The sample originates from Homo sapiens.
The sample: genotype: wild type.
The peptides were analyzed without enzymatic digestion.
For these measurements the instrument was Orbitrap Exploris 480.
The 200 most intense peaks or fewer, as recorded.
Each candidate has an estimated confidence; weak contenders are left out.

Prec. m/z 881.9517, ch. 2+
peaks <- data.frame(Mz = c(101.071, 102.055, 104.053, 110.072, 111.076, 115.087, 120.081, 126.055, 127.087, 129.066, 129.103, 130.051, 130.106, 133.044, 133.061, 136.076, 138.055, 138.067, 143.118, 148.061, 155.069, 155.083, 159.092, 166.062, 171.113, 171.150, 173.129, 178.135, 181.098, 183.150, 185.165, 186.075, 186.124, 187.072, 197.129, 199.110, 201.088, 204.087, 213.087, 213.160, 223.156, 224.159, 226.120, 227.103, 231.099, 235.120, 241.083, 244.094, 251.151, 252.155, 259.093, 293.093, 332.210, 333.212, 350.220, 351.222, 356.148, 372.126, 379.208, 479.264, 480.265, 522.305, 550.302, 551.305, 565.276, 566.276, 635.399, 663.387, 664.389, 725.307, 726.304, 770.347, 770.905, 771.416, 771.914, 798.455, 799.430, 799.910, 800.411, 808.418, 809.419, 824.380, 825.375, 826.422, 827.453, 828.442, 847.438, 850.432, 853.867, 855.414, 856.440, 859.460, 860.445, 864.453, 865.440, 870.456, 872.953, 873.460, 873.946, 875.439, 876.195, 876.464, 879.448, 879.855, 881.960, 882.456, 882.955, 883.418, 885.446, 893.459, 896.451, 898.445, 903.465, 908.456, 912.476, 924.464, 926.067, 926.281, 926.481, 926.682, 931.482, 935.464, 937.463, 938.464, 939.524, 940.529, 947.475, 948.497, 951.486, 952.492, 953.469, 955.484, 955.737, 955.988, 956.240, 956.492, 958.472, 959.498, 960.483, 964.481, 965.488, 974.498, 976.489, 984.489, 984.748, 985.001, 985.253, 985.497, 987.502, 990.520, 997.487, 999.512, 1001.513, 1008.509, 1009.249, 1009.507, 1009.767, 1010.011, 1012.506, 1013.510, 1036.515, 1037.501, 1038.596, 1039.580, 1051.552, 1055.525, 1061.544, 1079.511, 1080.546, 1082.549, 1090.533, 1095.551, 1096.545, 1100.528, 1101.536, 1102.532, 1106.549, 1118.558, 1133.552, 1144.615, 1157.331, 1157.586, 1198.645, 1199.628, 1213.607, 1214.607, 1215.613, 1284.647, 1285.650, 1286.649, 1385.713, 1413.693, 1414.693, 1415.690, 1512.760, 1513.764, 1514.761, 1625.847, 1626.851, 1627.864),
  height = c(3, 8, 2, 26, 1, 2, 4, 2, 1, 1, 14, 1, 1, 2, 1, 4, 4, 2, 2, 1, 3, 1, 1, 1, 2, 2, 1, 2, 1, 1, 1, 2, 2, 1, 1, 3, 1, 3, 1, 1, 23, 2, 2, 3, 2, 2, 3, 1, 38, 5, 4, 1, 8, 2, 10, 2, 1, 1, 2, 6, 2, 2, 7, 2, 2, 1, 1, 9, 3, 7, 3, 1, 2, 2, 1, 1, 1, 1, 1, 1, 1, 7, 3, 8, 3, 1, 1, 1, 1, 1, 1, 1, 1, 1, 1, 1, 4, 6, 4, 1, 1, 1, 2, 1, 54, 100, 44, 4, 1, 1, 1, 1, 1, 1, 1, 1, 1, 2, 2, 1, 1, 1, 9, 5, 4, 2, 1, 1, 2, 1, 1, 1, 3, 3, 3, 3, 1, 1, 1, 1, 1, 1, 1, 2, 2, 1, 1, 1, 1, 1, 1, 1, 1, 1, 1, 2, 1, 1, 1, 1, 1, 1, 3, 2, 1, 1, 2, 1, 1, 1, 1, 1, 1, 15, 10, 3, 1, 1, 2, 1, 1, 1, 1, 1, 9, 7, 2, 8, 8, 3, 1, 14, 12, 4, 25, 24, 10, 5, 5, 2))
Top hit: HLVEALYLVC(+57.02)GERGF
ID confidence: 0.99
Molecular formula: C80H123N21O22S
Precursor neutral mass: 1761.889 Da
Ion assignments: 102.055: immonium E, 110.072: immonium H, 111.076: immonium H iso1, 120.081: immonium F, 133.044: immonium C(cam), 136.076: immonium Y, 185.165: int LV-CO, 187.072: int GE, 201.088: int EA, 213.160: int LV, 223.156: a2, 224.159: a2 iso1, 251.151: b2, 252.155: b2 iso1, 332.210: b3-H2O, 333.212: b3-H2O iso1, 350.220: b3, 351.222: b3 iso1, 379.208: y3, 479.264: b4, 480.265: b4 iso1, 522.305: a5, 550.302: b5, 551.305: b5 iso1, 565.276: y5, 566.276: y5 iso1, 663.387: b6, 664.389: b6 iso1, 725.307: y6, 726.304: y6 iso1, 770.905: b13 2+, 824.380: y7, 872.953: precursor-H2O 2+, 873.460: precursor-H2O 2+ iso1, 881.960: precursor 2+, 882.456: precursor 2+ iso1, 882.955: precursor 2+ iso2, 937.463: y8, 938.464: y8 iso1, 1038.596: b9, 1100.528: y9, 1101.536: y9 iso1, 1102.532: y9 iso2, 1198.645: b10, 1213.607: y10, 1214.607: y10 iso1, 1215.613: y10 iso2, 1284.647: y11, 1285.650: y11 iso1, 1286.649: y11 iso2, 1413.693: y12, 1414.693: y12 iso1, 1415.690: y12 iso2, 1512.760: y13, 1513.764: y13 iso1, 1514.761: y13 iso2, 1625.847: y14, 1626.851: y14 iso1, 1627.864: y14 iso2